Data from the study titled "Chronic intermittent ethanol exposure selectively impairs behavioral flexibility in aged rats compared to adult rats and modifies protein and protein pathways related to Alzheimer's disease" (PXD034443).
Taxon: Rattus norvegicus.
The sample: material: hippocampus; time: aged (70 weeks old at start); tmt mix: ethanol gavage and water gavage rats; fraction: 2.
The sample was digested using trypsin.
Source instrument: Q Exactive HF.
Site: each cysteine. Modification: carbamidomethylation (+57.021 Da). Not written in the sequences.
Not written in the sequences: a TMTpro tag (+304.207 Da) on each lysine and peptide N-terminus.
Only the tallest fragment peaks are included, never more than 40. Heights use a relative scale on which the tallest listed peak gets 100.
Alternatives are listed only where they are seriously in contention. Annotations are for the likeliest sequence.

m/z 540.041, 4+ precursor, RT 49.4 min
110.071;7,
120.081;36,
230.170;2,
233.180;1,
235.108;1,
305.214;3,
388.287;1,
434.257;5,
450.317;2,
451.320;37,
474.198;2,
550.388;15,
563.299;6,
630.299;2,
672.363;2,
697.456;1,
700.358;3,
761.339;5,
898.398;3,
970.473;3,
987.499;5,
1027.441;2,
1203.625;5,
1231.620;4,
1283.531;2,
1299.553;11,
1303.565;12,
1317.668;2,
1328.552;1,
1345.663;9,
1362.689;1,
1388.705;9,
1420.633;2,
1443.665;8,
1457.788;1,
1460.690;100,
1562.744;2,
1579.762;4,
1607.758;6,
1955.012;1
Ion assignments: 110.071 -> H immonium, 120.081 -> F immonium, 305.214 -> tag ion, 434.257 -> b1, 451.320 -> y1, 474.198 -> PFND internal, 550.388 -> y2, 563.299 -> b2, 672.363 -> a3, 697.456 -> y3, 700.358 -> b3, 970.473 -> b5-NH3, 987.499 -> b5, 1203.625 -> a7, 1231.620 -> b7, 1317.668 -> a8, 1345.663 -> b8, 1443.665 -> b9-NH3, 1457.788 -> y9, 1460.690 -> b9, 1579.762 -> a10, 1607.758 -> b10
Putative IDs:
1. EEHMRPFNDFVK (99%)
Modified residues: only the fixed ones | Monoisotopic mass: 2156.1334 Da | Share of listed intensity explained: 81% | Observed mass: 2156.135 Da | Residues the ladder does not order: M4-R5, P6-F7